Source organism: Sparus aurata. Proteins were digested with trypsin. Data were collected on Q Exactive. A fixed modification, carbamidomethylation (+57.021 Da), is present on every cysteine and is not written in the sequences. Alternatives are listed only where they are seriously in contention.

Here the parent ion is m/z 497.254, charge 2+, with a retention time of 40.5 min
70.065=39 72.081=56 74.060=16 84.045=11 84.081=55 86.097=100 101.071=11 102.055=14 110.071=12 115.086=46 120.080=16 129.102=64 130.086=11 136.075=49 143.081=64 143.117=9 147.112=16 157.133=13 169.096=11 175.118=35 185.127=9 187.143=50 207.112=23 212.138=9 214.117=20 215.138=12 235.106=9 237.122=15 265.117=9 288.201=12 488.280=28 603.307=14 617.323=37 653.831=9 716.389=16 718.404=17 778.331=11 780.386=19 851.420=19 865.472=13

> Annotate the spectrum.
{"175.12": "y1 +R", "488.28": "y4 +ALE", "617.32": "y5 +E", "780.39": "y6 +Y", "851.42": "y7 +A", "143.08": "b2 +AA", "214.12": "b3 +A", "115.09": "a2", "157.13": "AL-CO internal", "185.13": "AL internal", "207.11": "AY-CO internal", "235.11": "AY internal", "84.05": "imm E-H2O", "86.10": "imm L/I", "102.06": "imm E", "136.08": "imm Y"}

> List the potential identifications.
AAAYEALER
ID confidence: 99%

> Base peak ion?
m/z: 86.097 | Ion: imm L/I | Description: the immonium ion of leucine or isoleucine